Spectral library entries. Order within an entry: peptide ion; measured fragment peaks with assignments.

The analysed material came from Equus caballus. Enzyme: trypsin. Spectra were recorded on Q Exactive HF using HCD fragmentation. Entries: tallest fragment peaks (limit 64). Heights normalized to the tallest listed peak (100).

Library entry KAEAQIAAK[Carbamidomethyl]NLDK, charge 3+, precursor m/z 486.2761
101.072;13% Q immonium
102.055;13% E immonium
110.072;41%
115.087;8%
120.081;10%
129.102;100% y1-H2O
129.113;8%
130.086;28% y1-NH3
136.076;43%
141.102;26%
143.082;13%
143.118;13%
147.113;23% y1
155.119;11%
157.097;10%
159.077;8%
167.093;26%
169.098;15%
171.076;7%
173.129;9%
175.119;27%
185.092;11%
186.124;17%
200.104;8%
201.087;12%
204.135;13%
240.134;15%
251.149;20%
262.140;8% y2
283.176;7%
301.419;8%
311.172;8% b3-H2O
322.189;8%
329.145;8%
400.224;8%
404.183;13%
408.245;7%
417.250;12%
489.267;9% y4
494.226;12%
511.253;16% b5-NH3
528.278;22% b5
549.743;12%
567.290;7%
580.770;9%
584.250;7%
587.328;7%
593.266;8%
598.306;15%
602.278;20%
612.764;9%
613.264;13%
621.772;14%
628.305;10%
641.367;8% b6
645.792;11%
651.320;8%
670.358;8%
674.383;12% y5
700.397;8%
745.421;21% y6
778.318;9%
816.457;23% y7
849.361;15%
Match probability: 90%